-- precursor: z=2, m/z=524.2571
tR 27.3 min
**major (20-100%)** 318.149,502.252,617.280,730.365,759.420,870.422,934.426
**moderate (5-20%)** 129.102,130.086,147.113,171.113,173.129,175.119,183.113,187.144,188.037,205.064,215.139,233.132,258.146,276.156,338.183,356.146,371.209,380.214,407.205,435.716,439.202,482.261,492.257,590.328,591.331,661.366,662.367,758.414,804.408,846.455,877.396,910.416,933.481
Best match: LGM[+15.9949]IDPEEK
How sure: very strong
Elemental formula: C44H74N10O17S; Monoisotopic mass: 1046.4954 Da; Mass error: +4.0 ppm; Explained intensity: 64%; Bond coverage: 7 of 8; Residues the ladder does not order: P6-E7
Identified fragments:
- 129.102: y1-H2O
- 130.086: y1-NH3
- 147.113: y1
- 171.113: b2
- 205.064: int GM[+15.9949]
- 258.146: y2-H2O
- 276.156: y2
- 318.149: b3
- 356.146: int PEE
- 407.205: y7-CH4SO++
- 439.202: y7++
- 482.261: b5-CH4SO
- 492.257: p-CH4SO++
- 502.252: y4
- 617.280: y5
- 730.365: y6
- 870.422: y8-CH4SO
- 877.396: y7
- 934.426: y8

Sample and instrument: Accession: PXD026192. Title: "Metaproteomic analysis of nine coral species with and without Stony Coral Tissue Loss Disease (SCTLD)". The sample: organism: Colpophyllia natans; material: coral nubbin (tissue with skeleton). The digest was prepared with trypsin. Acquired on Orbitrap Fusion Lumos.